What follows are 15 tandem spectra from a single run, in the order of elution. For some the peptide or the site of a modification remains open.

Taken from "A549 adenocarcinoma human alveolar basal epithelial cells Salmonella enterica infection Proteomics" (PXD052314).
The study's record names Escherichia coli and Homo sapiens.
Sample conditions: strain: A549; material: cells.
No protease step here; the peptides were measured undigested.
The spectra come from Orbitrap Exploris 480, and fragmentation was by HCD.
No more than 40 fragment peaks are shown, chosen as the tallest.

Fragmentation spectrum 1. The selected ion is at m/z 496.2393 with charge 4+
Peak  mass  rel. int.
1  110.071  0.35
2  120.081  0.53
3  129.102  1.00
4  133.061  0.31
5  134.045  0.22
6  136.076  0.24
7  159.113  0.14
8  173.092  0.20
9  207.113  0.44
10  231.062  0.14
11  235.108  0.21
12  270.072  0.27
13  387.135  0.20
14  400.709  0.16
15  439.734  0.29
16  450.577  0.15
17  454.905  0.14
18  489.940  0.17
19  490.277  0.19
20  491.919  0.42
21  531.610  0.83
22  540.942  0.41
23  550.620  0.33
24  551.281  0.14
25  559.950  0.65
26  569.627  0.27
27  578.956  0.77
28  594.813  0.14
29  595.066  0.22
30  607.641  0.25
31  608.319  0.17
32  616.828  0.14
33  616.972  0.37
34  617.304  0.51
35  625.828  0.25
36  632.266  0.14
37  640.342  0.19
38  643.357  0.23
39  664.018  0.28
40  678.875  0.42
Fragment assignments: no ion series assigned
Candidate: unknown

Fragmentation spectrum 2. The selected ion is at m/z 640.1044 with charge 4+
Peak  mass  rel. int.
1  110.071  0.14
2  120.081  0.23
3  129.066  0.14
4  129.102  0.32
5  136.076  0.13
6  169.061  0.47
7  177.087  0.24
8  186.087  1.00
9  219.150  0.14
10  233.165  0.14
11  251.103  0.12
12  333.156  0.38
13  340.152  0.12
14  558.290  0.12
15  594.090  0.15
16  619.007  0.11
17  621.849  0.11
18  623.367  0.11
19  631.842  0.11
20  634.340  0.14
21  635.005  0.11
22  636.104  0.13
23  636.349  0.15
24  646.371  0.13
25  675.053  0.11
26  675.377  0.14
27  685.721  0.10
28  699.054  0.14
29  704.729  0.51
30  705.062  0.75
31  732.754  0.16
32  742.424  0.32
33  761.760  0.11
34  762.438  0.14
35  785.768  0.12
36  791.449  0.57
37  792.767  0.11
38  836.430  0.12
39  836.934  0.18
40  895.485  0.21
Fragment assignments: imm. H = 110.071 | imm. F = 120.081 | imm. Y = 136.076 | b2-NH3 = 169.061 | y2 = 177.087 | b2 = 186.087 | int. YS = 251.103 | b3 = 333.156 | y3 = 340.152 | y18³⁺ = 685.721 | y19³⁺ = 704.729 | y19³⁺ iso1 = 705.062 | y20³⁺ = 742.424 | y21³⁺ = 791.449 | y8 = 895.485
Candidate: GQFIGPHRIKATNNKGKEKIYSA
P(correct): 90%
PTMs: none
Theoretical neutral mass: 2556.3925 Da

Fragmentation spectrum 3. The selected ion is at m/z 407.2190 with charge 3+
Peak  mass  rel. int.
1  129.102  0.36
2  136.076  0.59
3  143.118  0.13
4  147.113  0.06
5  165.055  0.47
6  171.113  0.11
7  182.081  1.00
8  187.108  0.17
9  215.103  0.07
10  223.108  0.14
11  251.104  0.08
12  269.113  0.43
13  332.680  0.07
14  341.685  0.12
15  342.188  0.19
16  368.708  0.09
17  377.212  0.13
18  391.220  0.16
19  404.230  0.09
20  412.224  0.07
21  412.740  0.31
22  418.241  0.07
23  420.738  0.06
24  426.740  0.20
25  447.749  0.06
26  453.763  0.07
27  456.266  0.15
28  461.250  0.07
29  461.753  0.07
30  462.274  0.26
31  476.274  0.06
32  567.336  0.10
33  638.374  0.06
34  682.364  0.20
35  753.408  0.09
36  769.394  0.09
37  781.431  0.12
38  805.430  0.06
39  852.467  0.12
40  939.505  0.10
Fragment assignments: imm. Y = 136.076 | int. VA-CO = 143.118 | int. VA = 171.113 | y1 = 182.081 | int. VS = 187.108 | int. DV = 215.103 | y2-H2O = 251.104 | y2 = 269.113 | b6-H2O²⁺ = 332.680 | b6²⁺ = 341.685 | b3 = 342.188 | b7²⁺ = 391.220 | b8²⁺ = 426.740 | b9²⁺ = 476.274 | b5 = 567.336 | b6 = 682.364 | b7 = 781.431 | b8 = 852.467
Candidate: ARNPKDVAVSY
P(correct): 90%
PTMs: none
Theoretical neutral mass: 1218.6357 Da

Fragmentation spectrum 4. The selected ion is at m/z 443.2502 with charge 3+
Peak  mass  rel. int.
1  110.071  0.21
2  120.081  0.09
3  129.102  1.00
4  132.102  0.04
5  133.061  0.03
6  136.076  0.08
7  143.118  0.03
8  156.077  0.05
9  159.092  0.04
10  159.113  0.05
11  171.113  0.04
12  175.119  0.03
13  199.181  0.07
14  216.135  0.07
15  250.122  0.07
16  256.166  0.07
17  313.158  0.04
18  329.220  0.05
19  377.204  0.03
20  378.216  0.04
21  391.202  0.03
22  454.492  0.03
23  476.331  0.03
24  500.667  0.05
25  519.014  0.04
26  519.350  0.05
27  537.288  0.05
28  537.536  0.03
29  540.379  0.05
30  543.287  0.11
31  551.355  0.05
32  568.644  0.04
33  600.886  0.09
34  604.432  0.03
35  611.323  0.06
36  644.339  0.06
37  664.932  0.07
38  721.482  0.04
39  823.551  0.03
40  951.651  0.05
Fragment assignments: imm. H = 110.071 | y1 = 132.102 | y3-H2O = 329.220 | b7²⁺ = 391.202 | b5 = 543.287 | b6 = 644.339
Candidate: ARSLDTHVTKSL
P(correct): 80%

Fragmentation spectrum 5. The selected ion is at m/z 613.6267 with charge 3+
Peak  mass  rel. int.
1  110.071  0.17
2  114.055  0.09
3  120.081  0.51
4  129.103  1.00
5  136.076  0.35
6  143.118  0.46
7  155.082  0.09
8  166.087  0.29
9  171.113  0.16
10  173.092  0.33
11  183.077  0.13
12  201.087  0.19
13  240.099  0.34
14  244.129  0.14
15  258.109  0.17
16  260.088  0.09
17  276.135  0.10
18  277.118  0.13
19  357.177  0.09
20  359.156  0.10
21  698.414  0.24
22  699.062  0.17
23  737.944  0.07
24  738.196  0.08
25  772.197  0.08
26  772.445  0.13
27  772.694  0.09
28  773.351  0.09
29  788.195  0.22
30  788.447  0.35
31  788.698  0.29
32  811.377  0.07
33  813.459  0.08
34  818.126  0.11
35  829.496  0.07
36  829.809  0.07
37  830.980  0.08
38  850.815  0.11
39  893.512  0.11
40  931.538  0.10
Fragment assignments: imm. F = 120.081 | imm. Y = 136.076 | y1 = 166.087 | a2 = 173.092 | b2-H2O = 183.077 | b2 = 201.087 | y2-H2O = 276.135 | y2-NH3 = 277.118 | b12²⁺ = 773.351 | y12-NH3²⁺ = 811.377
Candidate: AEDKENYKKFYEQF
P(correct): 60%

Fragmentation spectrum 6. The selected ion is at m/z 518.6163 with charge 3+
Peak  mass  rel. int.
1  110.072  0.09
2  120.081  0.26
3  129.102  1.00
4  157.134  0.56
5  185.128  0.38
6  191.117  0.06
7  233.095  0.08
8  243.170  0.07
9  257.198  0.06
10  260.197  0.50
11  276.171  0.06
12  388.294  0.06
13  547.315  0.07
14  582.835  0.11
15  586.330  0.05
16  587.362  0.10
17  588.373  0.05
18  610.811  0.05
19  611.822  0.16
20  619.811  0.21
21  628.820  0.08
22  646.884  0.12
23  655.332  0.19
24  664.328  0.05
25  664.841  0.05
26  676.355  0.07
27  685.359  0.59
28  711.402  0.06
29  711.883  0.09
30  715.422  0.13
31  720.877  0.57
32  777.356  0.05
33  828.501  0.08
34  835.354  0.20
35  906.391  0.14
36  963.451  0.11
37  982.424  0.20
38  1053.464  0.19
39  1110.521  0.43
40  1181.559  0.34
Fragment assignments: imm. F = 120.081 | a2 = 157.134 | b2 = 185.128 | y2-NH3 = 243.170 | int. KK = 257.198 | y2 = 260.197 | int. FK = 276.171 | y3 = 388.294 | y10²⁺ = 611.822 | y11-H2O²⁺ = 676.355 | y11²⁺ = 685.359 | y12²⁺ = 720.877
Candidate: IAFSDRAEEFKKL
P(correct): 98%
PTMs: none
Theoretical neutral mass: 1552.8249 Da

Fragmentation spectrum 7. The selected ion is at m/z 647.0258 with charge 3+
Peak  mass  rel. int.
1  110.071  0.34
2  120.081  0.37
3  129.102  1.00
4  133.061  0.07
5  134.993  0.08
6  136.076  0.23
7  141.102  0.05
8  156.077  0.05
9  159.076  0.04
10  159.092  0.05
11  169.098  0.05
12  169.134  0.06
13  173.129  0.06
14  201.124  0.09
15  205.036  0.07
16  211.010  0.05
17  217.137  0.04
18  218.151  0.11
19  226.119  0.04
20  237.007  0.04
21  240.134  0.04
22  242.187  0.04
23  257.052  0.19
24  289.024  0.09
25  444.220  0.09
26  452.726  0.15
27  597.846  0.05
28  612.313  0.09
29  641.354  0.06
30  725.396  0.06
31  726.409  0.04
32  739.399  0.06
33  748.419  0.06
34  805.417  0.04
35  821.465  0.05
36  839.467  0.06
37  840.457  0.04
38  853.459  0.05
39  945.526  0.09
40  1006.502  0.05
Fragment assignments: y2-NH3 = 201.124 | y2 = 218.151 | b2-NH3 = 226.119 | b4 = 444.220 | b6 = 612.313 | p-NH3³⁺ = 641.354 | b7 = 725.396 | y14²⁺ = 748.419 | y16-NH3²⁺ = 840.457
Candidate: KNSNPALNDNLEKGLLKA
P(correct): 60%

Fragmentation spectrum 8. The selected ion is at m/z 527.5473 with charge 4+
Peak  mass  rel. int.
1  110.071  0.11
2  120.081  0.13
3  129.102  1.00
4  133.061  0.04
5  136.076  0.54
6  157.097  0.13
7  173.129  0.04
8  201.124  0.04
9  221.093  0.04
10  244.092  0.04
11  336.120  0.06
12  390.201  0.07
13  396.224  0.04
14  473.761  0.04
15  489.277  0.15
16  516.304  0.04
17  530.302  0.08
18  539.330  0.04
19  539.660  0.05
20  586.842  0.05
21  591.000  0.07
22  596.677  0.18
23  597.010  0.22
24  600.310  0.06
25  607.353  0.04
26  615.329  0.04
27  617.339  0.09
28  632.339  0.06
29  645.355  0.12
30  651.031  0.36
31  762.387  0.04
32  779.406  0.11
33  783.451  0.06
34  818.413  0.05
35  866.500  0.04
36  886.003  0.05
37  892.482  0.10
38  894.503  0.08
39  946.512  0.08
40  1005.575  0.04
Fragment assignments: imm. F = 120.081 | a2 = 129.102 | y1 = 133.061 | imm. Y = 136.076 | b2 = 157.097 | int. YG = 221.093 | y2-H2O = 244.092 | int. YGD = 336.120 | y3 = 390.201 | y13³⁺ = 539.330 | y13³⁺ iso1 = 539.660 | y15³⁺ = 596.677 | y15³⁺ iso1 = 597.010 | y5 = 632.339 | y16³⁺ = 651.031 | y6-NH3 = 762.387 | y6 = 779.406 | y15-NH3²⁺ = 886.003 | y7 = 892.482 | y15²⁺ = 894.503 | y8 = 1005.575
Candidate: GVYGDVQRVKILFNKKEN
P(correct): 99%
PTMs: none
Theoretical neutral mass: 2106.1586 Da

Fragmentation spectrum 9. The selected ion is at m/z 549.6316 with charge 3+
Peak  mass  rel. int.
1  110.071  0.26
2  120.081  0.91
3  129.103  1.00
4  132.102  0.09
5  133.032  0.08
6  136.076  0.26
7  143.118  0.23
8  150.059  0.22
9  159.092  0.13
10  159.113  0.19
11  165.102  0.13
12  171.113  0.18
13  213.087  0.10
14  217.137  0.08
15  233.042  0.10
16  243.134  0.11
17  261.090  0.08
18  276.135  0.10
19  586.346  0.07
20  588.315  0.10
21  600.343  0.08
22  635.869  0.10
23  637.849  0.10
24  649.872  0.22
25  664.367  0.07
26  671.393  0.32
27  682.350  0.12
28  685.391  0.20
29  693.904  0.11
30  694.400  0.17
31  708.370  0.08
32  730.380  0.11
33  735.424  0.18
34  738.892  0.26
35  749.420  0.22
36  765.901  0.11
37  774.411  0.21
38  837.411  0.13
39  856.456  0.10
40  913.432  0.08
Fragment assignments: imm. F = 120.081 | a2 = 143.118 | y1 = 150.059 | b2 = 171.113 | y2-NH3 = 261.090 | b12²⁺ = 649.872 | y12²⁺ = 682.350 | b13²⁺ = 685.391 | y13-NH3²⁺ = 730.380 | y13²⁺ = 738.892 | b14²⁺ = 749.420 | y14-NH3²⁺ = 765.901 | y14²⁺ = 774.411
Candidate: VAIAADRRFGIQAQM
P(correct): 90%
PTMs: none
Theoretical neutral mass: 1645.8722 Da

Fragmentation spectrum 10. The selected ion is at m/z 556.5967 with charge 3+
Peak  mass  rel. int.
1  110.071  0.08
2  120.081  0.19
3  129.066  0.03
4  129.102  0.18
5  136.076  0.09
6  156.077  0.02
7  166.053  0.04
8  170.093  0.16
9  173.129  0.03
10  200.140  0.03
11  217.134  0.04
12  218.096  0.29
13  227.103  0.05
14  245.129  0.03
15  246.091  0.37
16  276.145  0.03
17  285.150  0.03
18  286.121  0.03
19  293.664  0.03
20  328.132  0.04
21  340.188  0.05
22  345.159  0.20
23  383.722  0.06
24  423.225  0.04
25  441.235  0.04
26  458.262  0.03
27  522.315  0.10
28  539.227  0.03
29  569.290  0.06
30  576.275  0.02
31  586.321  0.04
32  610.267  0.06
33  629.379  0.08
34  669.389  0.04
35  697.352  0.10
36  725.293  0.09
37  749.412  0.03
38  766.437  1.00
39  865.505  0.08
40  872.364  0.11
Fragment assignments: imm. F = 120.081 | y1 = 166.053 | b2 = 227.103 | b3 = 340.188 | b4-H2O = 423.225 | b4 = 441.235 | y4 = 539.227 | b5 = 569.290 | y5 = 610.267 | b6 = 697.352 | y6 = 725.293 | y7 = 872.364
Candidate: PELTQQVFDAKNMM(+15.99)
P(correct): 70%
Other contenders: PELTQQVFDAKNM(+15.99)M - 30%
Same sequence; the site is what is uncertain.
Probably mixed in: NMVPFPRLH [z=2] - y1 = 156.077 | b2 = 246.091 | b3 = 345.159 | y4 = 522.315 | y6 = 766.437 | y7 = 865.505

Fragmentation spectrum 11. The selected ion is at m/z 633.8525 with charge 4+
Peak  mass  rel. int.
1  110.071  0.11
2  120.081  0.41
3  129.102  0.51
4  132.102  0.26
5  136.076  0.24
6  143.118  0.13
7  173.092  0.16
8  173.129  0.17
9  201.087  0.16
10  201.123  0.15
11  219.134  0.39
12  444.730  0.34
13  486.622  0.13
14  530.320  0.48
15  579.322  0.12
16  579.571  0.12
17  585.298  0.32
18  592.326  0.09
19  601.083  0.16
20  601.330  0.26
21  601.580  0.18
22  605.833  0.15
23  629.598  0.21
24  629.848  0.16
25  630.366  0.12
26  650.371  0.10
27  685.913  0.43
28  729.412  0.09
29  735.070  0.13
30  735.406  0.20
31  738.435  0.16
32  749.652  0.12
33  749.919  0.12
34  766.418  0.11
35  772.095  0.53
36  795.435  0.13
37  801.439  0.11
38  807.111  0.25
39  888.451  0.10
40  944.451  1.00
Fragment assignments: imm. H = 110.071 | imm. F = 120.081 | y1 = 132.102 | imm. Y = 136.076 | int. AE-CO = 173.092 | int. AE = 201.087 | y2-H2O = 201.123 | y2 = 219.134 | y13³⁺ = 530.320 | b5 = 585.298 | p-NH3⁴⁺ = 629.598 | p-NH3⁴⁺ iso1 = 629.848 | y12²⁺ = 738.435 | b19³⁺ = 772.095 | b8 = 944.451
Candidate: RAEIDMLDIRAHFKRLYGKSL
P(correct): 90%
PTMs: none
Theoretical neutral mass: 2531.3795 Da

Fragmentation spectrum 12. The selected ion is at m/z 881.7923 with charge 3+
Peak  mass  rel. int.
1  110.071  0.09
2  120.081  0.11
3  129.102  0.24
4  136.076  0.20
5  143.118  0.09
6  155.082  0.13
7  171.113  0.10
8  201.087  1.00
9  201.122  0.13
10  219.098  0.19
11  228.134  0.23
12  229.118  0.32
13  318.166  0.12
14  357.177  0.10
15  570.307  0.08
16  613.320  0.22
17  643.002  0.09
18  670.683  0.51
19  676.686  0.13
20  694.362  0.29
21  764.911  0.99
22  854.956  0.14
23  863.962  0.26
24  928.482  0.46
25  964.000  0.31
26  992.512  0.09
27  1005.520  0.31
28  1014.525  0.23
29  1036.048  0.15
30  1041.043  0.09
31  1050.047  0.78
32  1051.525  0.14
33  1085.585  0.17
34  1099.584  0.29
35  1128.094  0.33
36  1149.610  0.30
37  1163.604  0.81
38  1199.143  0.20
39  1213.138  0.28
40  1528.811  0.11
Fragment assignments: no ion series assigned
Candidate: no reliable match

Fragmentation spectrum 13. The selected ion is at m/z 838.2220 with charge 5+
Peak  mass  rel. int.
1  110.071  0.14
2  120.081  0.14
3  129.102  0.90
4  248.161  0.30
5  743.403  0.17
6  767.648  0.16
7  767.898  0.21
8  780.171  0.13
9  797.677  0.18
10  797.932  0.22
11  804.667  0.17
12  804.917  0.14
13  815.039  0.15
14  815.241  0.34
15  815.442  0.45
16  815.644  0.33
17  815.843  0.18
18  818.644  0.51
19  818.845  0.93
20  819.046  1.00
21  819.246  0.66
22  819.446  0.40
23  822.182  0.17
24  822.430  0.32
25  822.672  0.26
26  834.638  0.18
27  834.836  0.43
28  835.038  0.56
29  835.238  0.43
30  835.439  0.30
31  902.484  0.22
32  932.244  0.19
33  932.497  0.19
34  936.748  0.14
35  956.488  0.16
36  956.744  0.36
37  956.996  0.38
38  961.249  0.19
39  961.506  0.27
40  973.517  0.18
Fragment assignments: no ion series assigned
Candidate: unknown

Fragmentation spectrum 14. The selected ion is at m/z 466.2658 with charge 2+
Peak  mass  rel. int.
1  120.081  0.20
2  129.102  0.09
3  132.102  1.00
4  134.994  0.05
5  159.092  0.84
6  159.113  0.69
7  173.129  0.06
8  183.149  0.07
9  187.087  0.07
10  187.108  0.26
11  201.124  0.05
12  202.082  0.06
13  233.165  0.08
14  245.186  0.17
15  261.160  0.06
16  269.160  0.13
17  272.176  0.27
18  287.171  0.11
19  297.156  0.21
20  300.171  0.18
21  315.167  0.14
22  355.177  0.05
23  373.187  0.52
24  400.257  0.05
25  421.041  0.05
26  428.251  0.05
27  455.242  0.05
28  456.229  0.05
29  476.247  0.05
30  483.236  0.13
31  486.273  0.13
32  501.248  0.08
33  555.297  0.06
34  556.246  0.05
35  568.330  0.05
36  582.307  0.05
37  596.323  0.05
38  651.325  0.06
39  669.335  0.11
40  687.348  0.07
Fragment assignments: y1 = 132.102 | imm. W = 159.092 | a2 = 159.113 | int. SI-CO = 173.129 | b2 = 187.108 | int. SI = 201.124 | int. GGS = 202.082 | y2 = 245.186 | int. WI-CO = 272.176 | int. WI = 300.171 | int. IGGS = 315.167 | b3-H2O = 355.177 | b3 = 373.187 | y5-H2O = 428.251 | b4 = 486.273 | b6-H2O = 582.307 | b7-H2O = 669.335 | b7 = 687.348
Candidate: SVWIGGSIL
P(correct): 99%
PTMs: none
Theoretical neutral mass: 930.5175 Da

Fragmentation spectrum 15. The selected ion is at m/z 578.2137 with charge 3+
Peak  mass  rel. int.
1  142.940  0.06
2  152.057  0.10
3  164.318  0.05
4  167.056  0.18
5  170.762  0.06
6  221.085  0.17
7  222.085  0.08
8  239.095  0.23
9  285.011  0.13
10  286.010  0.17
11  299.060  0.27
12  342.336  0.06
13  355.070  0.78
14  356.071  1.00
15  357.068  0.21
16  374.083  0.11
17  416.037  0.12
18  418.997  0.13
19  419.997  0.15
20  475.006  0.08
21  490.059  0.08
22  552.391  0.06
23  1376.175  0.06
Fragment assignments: no ion series assigned
Candidate: not identified